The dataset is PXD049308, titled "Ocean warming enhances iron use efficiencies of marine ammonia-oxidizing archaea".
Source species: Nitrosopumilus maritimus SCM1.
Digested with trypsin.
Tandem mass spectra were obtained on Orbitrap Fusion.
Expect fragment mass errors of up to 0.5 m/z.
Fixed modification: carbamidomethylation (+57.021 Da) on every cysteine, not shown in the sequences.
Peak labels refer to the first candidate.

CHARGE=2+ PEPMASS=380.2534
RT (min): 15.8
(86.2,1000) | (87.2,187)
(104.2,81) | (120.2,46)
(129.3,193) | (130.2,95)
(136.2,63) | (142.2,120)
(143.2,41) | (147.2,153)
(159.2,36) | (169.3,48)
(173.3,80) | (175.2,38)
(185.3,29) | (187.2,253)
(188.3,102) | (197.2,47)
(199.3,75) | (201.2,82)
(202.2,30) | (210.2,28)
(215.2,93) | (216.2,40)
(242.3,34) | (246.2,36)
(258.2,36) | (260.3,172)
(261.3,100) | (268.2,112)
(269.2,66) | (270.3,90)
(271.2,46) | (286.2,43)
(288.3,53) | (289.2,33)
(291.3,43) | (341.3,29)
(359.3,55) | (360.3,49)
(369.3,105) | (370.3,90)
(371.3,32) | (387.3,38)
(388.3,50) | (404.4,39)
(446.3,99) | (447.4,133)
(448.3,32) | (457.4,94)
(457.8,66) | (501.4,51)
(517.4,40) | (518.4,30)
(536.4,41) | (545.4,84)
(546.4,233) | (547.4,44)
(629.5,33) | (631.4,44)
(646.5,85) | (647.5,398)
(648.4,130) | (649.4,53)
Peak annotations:
147.2,y1
260.3,y2
359.3,y3
446.3,y4
545.4,y5
646.5,y6
215.2,b2
129.3,y1-H2O
341.3,y3-H2O
197.2,b2-H2O
187.2,a2
286.2,a3
Peptide: ITVSVIK
Confidence in the match: 99%
Molecular formula: C35H66N8O10 | Calculated mass: 758.4902 Da | Error: +2.7 ppm | Matched intensity: 22% | Bond coverage: 6 of 6 | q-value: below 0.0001 | Protein match: Fructose-1,6-bisphosphate aldolase/phosphatase (fbp, A9A3J9) | Taxon: Nitrosopumilus maritimus | Neutral mass: 758.492 Da | Residues whose order the peaks leave open: none